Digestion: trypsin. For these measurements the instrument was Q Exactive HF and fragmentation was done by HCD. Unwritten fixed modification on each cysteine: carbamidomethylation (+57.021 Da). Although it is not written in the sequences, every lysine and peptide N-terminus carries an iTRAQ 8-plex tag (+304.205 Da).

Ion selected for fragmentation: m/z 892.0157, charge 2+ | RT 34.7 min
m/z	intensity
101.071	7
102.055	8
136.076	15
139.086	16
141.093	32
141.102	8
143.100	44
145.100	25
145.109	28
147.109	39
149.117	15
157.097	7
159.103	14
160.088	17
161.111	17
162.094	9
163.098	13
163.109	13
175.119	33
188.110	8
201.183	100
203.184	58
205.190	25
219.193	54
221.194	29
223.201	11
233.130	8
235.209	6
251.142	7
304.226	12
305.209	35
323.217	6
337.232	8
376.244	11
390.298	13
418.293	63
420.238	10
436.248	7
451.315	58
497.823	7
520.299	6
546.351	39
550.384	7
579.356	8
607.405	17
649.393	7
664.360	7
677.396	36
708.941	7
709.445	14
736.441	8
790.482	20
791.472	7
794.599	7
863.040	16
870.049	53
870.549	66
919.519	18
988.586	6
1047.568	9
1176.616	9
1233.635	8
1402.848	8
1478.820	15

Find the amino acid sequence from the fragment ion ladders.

Precursor m/z = 892.0157, charge = 2+, neutral mass = 1782.017 Da.

y ions: C-terminus first, starting mass water plus a proton (19.018):
y1 451.315: +432.297 = K(+304.21)
y2 550.384: +99.069 = V
y3 607.405: +57.021 = G
y4 736.441: +129.036 = E
From the last y ion to the intact peptide (MH+): 1046.58 = a gap, not read here

For the b series, read from the N-terminus and start from a proton (1.007):
b1 418.293: +417.286 = L/I with the terminal +304.21
b2 546.351: +128.058 = Q
b3 677.396: +131.045 = M
b4 790.482: +113.086 = L/I
b5 919.519: +129.037 = E
b6 1047.568: +128.049 = Q
b7 1176.616: +129.048 = E
b8 1233.635: +57.019 = G
Interval from the last b ion to the full peptide (MH+ less H2O): 531.38 = possibly K(+304.21) + V (order not shown)

The match is the peptide LQMLEQEGVK. Its calculated mass is 1782.017 Da. The steps do not tell L from I, so the letters chosen there are not shown by the ladders.

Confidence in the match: very strong
What each peak is: 451.315 = y1, 550.384 = y2, 607.405 = y3, 736.441 = y4, 418.293 = b1, 546.351 = b2, 677.396 = b3, 790.482 = b4, 919.519 = b5, 1047.568 = b6, 1176.616 = b7, 1233.635 = b8, 390.298 = a1, 649.393 = a3, 101.071 = Q immonium, 102.055 = E immonium, 305.209 = intact tag